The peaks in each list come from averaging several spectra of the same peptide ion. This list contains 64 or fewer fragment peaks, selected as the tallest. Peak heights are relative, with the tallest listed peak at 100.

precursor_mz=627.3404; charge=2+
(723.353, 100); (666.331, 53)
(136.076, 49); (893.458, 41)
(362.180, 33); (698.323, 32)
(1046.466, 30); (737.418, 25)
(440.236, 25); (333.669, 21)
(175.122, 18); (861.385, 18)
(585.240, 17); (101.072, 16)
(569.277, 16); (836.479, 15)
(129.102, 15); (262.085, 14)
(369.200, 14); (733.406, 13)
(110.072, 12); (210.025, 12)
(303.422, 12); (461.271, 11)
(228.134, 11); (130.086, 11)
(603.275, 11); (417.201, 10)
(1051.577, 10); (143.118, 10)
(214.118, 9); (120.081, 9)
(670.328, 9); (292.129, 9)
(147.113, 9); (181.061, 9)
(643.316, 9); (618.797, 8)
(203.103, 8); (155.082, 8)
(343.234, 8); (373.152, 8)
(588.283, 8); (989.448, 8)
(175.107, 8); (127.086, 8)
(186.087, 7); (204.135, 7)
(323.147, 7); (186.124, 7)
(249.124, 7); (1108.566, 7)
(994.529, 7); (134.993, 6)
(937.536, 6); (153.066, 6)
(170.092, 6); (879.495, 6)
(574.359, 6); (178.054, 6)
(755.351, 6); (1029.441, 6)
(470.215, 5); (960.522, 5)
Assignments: y1 (147.113) | y2 (204.135) | y5 (461.271) | y6 (574.359) | y7 (737.418) | y8 (836.479) | y9 (937.536) | y10 (1051.577) | b2 (203.103) | y1-H2O (129.102) | y1-NH3 (130.086) | y2-H2O (186.124) | a2 (175.107) | imm Y (136.076)
Peptide matches:
1. TTNTVYISGIGK: 0.99
Chemical formula: C55H92N14O19
Monoisotopic mass: 1252.6663 Da
Matched intensity: 20%
Bond coverage: 8 of 11
Stretches of unproven order: S8-I10

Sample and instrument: Source organism: Escherichia coli. Fragmentation method: HCD.